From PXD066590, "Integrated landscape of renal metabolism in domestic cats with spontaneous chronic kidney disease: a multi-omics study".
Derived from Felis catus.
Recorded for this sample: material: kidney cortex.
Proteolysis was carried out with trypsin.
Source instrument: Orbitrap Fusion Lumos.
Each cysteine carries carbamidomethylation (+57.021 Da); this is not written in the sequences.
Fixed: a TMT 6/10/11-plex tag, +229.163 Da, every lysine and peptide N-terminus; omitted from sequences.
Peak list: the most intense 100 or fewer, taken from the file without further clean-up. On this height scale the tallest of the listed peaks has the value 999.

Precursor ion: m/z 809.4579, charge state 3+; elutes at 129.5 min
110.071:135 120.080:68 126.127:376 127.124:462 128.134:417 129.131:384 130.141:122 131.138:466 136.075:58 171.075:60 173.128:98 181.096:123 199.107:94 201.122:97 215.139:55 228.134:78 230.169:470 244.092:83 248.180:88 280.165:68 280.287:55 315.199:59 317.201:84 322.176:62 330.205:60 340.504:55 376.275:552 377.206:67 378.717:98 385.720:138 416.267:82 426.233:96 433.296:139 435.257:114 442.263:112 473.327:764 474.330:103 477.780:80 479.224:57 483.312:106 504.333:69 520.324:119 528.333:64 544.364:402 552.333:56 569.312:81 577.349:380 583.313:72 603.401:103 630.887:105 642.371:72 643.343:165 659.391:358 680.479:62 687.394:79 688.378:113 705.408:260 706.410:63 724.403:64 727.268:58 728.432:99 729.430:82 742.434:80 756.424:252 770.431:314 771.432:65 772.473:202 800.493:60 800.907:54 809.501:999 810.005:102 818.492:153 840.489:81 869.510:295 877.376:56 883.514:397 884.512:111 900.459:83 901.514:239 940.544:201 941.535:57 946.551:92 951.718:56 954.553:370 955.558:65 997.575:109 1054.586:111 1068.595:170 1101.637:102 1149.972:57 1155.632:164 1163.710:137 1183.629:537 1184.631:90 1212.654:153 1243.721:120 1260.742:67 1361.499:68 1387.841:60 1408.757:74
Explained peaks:
| m/z | ion |
|---|---|
| 376.28 | y1 +K |
| 473.33 | y2 +P |
| 544.36 | y3 +A |
| 659.39 | y4 +D |
| 772.47 | y5 +L |
| 901.51 | y6 +E |
| 1101.64 | y8 +TV |
| 528.33 | b3 +GLQ |
| 642.37 | b4 +N |
| 770.43 | b5 +Q |
| 883.51 | b6 +I |
| 954.55 | b7 +A |
| 1068.60 | b8 +N |
| 1155.63 | b9 +S |
| 1212.65 | b10 +G |
| 1408.76 | b12-H2O |
| 742.43 | a5 |
| 230.17 | tag ion |
| 126.13 | reporter |
| 127.12 | reporter |
| 128.13 | reporter |
| 129.13 | reporter |
| 130.14 | reporter |
| 131.14 | reporter |
| 474.33 | y2 isotope |
| 771.43 | b5 isotope |
| 884.51 | b6 isotope |
| 955.56 | b7 isotope |
Peptide: GLQNQIANSGLTVELDAPK
Certainty: 0.99
Chemical formula: C100[13C]8H182N26[15N]2O34 | Calculated mass: 2425.3582 Da | Share of listed intensity explained: 47% | Backbone bonds with an ion: 15 of 18 | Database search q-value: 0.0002 | Order not fixed by the main ion series: G1-Q3, T12-V13